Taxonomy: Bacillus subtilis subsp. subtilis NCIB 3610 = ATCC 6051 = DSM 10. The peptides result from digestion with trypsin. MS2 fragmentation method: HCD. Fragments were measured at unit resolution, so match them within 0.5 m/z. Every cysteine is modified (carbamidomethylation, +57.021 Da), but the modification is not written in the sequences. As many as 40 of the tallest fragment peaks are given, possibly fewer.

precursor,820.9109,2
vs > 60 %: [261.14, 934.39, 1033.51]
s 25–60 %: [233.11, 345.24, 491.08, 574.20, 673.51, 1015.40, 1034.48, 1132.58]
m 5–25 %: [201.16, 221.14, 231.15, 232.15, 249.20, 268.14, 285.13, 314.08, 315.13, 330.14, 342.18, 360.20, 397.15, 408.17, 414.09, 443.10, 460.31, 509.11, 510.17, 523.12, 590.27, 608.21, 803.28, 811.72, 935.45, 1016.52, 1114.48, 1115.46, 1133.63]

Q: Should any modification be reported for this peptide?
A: No modifications to list.

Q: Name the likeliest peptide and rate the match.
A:
  MEFTVVNFVNDLGR, near certain, 99%

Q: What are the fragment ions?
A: {"345.24": "y3", "460.31": "y4", "574.20": "y5", "673.51": "y6", "934.39": "y8", "1033.51": "y9", "1132.58": "y10", "261.14": "b2", "408.17": "b3", "509.11": "b4", "608.21": "b5", "1114.48": "y10-H2O", "491.08": "b4-H2O", "590.27": "b5-H2O", "233.11": "a2", "803.28": "b7-H2O or y7-NH3", "811.72": "prec-H2O²⁺", "935.45": "y8 isotope", "1034.48": "y9 isotope", "1115.46": "y10-H2O isotope", "1133.63": "y10 isotope"}

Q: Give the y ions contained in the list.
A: y3, y4, y5, y6, y8, y9 and y10.